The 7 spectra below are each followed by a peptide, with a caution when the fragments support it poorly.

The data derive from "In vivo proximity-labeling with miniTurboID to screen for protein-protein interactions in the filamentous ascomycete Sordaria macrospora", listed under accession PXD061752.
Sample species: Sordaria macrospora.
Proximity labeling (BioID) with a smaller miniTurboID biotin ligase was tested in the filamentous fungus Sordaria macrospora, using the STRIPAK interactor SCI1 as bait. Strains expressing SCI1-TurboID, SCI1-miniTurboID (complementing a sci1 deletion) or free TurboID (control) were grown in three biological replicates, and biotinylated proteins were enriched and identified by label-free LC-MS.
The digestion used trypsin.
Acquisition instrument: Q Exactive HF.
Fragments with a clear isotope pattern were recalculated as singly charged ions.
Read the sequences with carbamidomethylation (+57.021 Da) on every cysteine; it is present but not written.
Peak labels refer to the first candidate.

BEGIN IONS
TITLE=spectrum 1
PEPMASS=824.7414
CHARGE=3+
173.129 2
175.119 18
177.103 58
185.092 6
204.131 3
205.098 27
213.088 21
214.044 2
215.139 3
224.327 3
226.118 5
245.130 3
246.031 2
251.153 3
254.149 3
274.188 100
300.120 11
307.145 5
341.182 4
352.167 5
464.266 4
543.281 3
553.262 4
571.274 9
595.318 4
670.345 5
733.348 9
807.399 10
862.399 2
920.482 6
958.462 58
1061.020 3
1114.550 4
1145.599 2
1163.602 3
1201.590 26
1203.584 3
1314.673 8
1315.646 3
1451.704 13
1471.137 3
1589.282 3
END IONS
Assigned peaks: y1 +R at 175.119, y2 +V at 274.188, y6 at 733.348, y8 +PQ at 958.462, y9 +K(+27.99) at 1114.550, y10 +S at 1201.590, y11 +L at 1314.673, y19++ at 1061.020, b2 +GF at 205.098, b3 +F at 352.167, a2 at 177.103, internal PD-CO at 185.092, internal PD at 213.088, internal TL at 215.139, internal PQ at 226.118, internal FP at 245.130, internal HL at 251.153, internal K(+27.99)P at 254.149, internal PDS at 300.120, internal SK(+27.99)P at 341.182, internal PDSGTL at 571.274
Candidate: GFFPDSGTLVHLSK(+27.99)PQTNEDVR
Certainty: unlikely
Next best: GFFPDSGTLVHLS(+27.99)KPQTNEDVR (unlikely)
These differ only in where the modification sits.

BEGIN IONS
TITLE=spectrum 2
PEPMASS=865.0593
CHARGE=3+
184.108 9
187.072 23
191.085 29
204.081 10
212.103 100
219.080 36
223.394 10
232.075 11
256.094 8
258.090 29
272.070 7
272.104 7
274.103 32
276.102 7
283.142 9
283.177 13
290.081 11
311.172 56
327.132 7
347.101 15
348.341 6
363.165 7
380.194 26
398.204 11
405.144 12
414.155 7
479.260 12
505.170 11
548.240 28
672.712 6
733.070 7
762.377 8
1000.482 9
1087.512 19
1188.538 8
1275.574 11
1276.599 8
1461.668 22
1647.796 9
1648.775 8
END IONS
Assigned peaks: y6 at 548.240, y8 +TI at 762.377, y10 +HT at 1000.482, y11 +S at 1087.512, y17 at 1647.796, b2 +MS at 219.080, b3 +G at 276.102, b4 +E at 405.144, b3-H2O at 258.090, a2 at 191.085, internal SGE-H2O at 256.094, internal SGE at 274.103, internal APN at 283.142, internal PNV at 311.172, internal GEC at 347.101, internal PNVS at 398.204
Candidate: MSGECAPNVSVSVSTSHTTIS(+27.99)GGGSR
Certainty: unlikely
Next best: MSGECAPNVSVSVSTSHTTISGGGS(+27.99)R (unlikely)
These differ only in where the modification sits.

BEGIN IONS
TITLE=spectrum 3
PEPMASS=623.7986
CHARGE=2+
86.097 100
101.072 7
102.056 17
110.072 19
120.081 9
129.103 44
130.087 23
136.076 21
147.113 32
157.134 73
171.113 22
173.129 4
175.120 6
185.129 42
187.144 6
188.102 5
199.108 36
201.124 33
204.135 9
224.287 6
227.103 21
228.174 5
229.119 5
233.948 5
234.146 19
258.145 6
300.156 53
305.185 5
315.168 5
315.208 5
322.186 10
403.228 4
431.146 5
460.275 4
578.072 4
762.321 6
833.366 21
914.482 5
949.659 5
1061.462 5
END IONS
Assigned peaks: y1 +K at 147.113, y2 +G at 204.135, y4 +AQ at 403.228, y7 +DED at 762.321, y8 +A at 833.366, y10 +DI at 1061.462, b2 +AL at 185.129, b3 +D at 300.156, y1-H2O at 129.103, y1-NH3 at 130.087, y3-NH3 at 315.168, a2 at 157.134, internal LD-CO at 201.124, internal LD at 229.119, Imm-L/I at 86.097, Imm-Q at 101.072, Imm-E at 102.056
Candidate: ALDIADEDAQGK picked at isotope +1
Certainty: probable

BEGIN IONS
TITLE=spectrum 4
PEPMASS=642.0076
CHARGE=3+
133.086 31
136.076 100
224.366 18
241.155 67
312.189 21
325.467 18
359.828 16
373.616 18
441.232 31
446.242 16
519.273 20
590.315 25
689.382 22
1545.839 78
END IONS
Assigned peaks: y5 at 519.273, y6 +A at 590.315, y7 +V at 689.382, b2 +(+27.99)-VL at 241.155, b3 +A at 312.189, b4 +E at 441.232, Imm-Y at 136.076
Candidate: (+27.99)-VLAEYLANGYLVADSGLK
Certainty: possible

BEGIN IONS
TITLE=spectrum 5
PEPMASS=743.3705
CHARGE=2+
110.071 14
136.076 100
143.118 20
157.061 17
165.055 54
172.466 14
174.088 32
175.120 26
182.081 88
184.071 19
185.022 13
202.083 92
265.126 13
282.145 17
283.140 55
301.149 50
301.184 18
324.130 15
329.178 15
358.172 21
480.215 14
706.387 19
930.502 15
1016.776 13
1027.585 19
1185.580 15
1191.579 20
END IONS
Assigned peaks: y1 +Y at 182.081, y7 at 706.387, y12 at 1185.580, b2 +NS at 202.083, b3 +V at 301.149, b4 +G at 358.172, b13 at 1191.579, b2-H2O at 184.071, b3-H2O at 283.140, a2 at 174.088, internal GEH at 324.130, Imm-H at 110.071, Imm-Y at 136.076
Candidate: NSVGVGEHPVTGGIY
Certainty: probable

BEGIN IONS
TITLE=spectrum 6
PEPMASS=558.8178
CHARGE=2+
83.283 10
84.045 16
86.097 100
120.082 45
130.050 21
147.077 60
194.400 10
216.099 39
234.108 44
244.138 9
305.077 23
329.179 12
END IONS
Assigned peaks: y1 +Q at 147.077, y2 +S at 234.108, b2 +TN at 216.099, b3 +L at 329.179, y1-NH3 at 130.050, Imm-Q-NH3 at 84.045, Imm-L/I at 86.097
Candidate: TNLIQTIVSQ
Certainty: likely

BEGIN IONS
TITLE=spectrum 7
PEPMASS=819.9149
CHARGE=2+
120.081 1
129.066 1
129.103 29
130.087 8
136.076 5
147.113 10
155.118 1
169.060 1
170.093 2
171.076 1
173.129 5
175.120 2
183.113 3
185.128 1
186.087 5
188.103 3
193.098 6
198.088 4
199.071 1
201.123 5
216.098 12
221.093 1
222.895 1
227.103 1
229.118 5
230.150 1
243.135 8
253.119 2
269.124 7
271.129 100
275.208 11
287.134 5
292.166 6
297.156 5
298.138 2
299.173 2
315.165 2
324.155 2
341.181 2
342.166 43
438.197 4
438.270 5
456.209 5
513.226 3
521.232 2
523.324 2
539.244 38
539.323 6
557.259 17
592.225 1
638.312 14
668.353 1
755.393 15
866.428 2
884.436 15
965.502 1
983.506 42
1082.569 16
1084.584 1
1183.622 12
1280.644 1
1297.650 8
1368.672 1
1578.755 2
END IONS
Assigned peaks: y1 +K at 147.113, y2 +K at 275.208, y3 +Y at 438.270, y4 +T at 539.323, y8 at 983.506, y9 +V at 1082.569, y10 +T at 1183.622, b2 +(+27.99)-EL at 271.129, b3 +A at 342.166, b4 +N at 456.209, b5 +T at 557.259, b7 +VV at 755.393, b8 +E at 884.436, y1-H2O at 129.103, y1-NH3 at 130.087, y8-H2O at 965.502, y11-NH3 at 1280.644, b2-H2O at 253.119, b3-H2O at 324.155, b4-H2O at 438.197, b5-H2O at 539.244, b6-H2O at 638.312, b8-H2O at 866.428, a2 at 243.135, internal TV-CO at 173.129, internal TV-H2O at 183.113, internal LA at 185.128, internal AN at 186.087, internal NT-CO at 188.103, internal NT-H2O at 198.088, internal TV at 201.123, internal NT at 216.098, internal VE at 229.118, internal ANT-H2O at 269.124, internal ANT at 287.134, internal YK at 292.166, internal NTV-H2O at 297.156, internal LAN at 299.173, internal NTV at 315.165, Imm-Y at 136.076
Candidate: (+27.99)-ELANTVVESETYKK
Certainty: probable